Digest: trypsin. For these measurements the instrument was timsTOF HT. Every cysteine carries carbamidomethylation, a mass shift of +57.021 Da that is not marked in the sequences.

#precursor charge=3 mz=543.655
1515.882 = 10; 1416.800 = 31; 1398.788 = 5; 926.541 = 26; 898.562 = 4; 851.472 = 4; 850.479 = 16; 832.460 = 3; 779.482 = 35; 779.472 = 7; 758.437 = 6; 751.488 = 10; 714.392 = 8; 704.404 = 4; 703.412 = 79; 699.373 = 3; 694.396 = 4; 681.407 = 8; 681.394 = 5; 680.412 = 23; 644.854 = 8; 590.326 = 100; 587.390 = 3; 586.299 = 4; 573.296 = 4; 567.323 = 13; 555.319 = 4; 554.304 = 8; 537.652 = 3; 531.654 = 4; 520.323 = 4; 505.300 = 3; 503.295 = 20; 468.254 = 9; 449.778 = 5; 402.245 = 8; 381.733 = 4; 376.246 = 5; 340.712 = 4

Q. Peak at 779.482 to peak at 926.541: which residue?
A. The separation is 147.059, consistent with phenylalanine (F) at residue mass 147.068.

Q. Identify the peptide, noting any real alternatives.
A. LVKPGGQVFLSTINR (99%)

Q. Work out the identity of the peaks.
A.
402.245  y3+
503.295  y4+
590.326  y5+
703.412  y6+
850.479  y7+
644.854  y12++
1416.800  y13+
1515.882  y14+
758.437  y14++
680.412  b7+
340.712  b7++
779.482  b8+
926.541  b9+
520.323  b10++
573.296  y5-NH3+
832.460  y7-H2O+
1398.788  y13-H2O+
381.733  b8-NH3++
555.319  b11-NH3++
751.488  a8+
537.652  prec-H2O+++
586.299  internal PGGQVF